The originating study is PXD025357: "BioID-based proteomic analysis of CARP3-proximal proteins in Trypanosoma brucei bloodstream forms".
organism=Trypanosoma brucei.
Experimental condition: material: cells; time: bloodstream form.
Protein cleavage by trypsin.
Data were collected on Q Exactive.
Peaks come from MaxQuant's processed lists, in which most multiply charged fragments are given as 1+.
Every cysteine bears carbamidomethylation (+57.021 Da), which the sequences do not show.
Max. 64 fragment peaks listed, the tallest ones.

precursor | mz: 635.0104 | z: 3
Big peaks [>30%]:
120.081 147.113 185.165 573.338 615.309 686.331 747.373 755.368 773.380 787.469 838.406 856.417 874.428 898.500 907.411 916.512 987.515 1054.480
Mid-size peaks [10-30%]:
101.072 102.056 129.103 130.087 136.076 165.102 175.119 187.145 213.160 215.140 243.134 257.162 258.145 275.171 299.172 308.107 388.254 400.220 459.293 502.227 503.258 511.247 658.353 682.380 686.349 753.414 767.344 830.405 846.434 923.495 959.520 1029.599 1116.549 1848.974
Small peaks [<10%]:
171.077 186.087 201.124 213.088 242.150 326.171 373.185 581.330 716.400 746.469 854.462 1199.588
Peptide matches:
#1 TRDELASTLETLNALQK (confidence 0.99)
Modifications: none
Precursor error: +1.9 ppm
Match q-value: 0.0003
Precursor neutral mass: 1902.009 Da
Identified fragments: Q immonium 101.072 | E immonium 102.056 | y1-H2O 129.103 | y1-NH3 130.087 | y1 147.113 | internal NA 186.087 | internal TL-CO 187.145 | internal TL 215.140 | internal LQ 242.150 | internal EL 243.134 | y2-H2O 257.162 | y2-NH3 258.145 | y2 275.171 | internal LNA 299.172 | b3 373.185 | y3 388.254 | internal TLNA 400.220 | y4 459.293 | b4 502.227 | y5 573.338 | b5 615.309 | a6 658.353 | b6 686.349 | b7-H2O 755.368 | b7 773.380 | y7 787.469 | a8 846.434 | b8-H2O 856.417 | b8 874.428 | y8-H2O 898.500 | y8 916.512 | a9 959.520 | b9 987.515 | y9 1029.599 | b10 1116.549 | b11-H2O 1199.588